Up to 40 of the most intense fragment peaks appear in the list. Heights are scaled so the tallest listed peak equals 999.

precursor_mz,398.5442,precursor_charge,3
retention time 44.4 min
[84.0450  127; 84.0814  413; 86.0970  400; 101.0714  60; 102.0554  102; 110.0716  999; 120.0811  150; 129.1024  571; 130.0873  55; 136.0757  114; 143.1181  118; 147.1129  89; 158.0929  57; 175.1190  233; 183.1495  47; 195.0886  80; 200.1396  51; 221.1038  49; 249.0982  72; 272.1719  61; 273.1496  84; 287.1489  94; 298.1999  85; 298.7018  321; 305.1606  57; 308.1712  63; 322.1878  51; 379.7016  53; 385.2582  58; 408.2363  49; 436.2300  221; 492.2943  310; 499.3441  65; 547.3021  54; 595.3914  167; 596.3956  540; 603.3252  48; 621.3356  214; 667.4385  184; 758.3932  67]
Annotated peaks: 175.1190 -> y1, 322.1878 -> y2, 492.2943 -> y4, 621.3356 -> y5, 758.3932 -> y6, 379.7016 -> y6++, 195.0886 -> b2, 308.1712 -> b3, 436.2300 -> b4, 287.1489 -> b5++, 158.0929 -> y1-NH3, 305.1606 -> y2-NH3, 603.3252 -> y5-H2O, 408.2363 -> a4, 84.0450 -> immonium E-H2O, 86.0970 -> immonium L/I, 101.0714 -> immonium Q, 102.0554 -> immonium E, 110.0716 -> immonium H, 120.0811 -> immonium F
Sequences that fit:
1) HGLQHEGIFR: 99%
Modifications: none; Elemental formula: C53H80N18O14; Theoretical neutral mass: 1192.6101 Da; Error: +0.5 ppm; Explained intensity: 52%; Backbone bonds with an ion: 7 of 9; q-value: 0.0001; Species: Homo sapiens

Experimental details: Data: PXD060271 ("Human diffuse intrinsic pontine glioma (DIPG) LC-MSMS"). Sample organism: Homo sapiens. Sample conditions: material: cells; extract: anti-Flag immunoprecipitation. Enzyme used for proteolysis: trypsin. Fragmentation was carried out by HCD, with Q Exactive HF as the instrument.